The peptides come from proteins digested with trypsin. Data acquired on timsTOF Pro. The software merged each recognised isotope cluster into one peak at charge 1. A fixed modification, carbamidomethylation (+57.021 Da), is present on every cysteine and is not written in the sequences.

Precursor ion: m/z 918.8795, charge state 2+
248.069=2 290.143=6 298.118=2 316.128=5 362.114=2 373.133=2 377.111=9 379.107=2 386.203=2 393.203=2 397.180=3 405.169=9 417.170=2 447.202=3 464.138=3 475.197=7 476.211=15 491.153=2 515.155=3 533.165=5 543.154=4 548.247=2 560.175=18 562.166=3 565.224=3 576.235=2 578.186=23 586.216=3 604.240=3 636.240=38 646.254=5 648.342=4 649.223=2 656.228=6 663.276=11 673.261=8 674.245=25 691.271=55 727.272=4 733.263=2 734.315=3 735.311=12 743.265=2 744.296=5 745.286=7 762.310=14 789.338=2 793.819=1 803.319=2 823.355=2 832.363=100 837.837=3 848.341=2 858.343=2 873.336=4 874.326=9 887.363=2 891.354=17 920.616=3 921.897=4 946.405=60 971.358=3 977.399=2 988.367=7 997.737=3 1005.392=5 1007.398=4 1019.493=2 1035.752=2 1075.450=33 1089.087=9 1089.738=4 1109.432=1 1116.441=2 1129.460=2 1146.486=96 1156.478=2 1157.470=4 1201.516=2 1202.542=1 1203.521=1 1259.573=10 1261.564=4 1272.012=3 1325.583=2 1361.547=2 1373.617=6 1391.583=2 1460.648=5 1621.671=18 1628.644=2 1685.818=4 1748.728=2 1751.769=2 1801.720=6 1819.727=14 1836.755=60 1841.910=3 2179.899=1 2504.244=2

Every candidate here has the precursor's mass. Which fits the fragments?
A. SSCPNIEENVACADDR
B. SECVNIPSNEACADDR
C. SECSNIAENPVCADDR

Result: C, SECSNIAENPVCADDR.

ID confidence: secure
Peak labels:
y7: 832.363
y10: 1146.486
p: 1836.755
y8: 946.405
b6: 691.271
y5: 636.240
y9: 1075.450
b6-NH3: 674.245
b5: 578.186
b5-H2O: 560.175
b8: 891.354
y4: 476.211
b7: 762.310
y6: 735.311
a6: 663.276
y11: 1259.573
b3: 377.111
y3: 405.169
b8-NH3: 874.326
b6-H2O: 673.261
b9-NH3: 988.367
b7-NH3: 745.286
int. CSNI: 475.197
y2: 290.143
y12: 1373.617
b7-H2O: 744.296
b9: 1005.392
y13: 1460.648
b8-H2O: 873.336
b4: 464.138
y10-NH3++: 565.224
a7: 734.315
b12: 1361.547
b11: 1201.516
a9: 977.399
int. CSN: 362.114
int. ECSN: 491.153
int. CS: 248.069
y10-NH3: 1129.460
int. SNIA: 386.203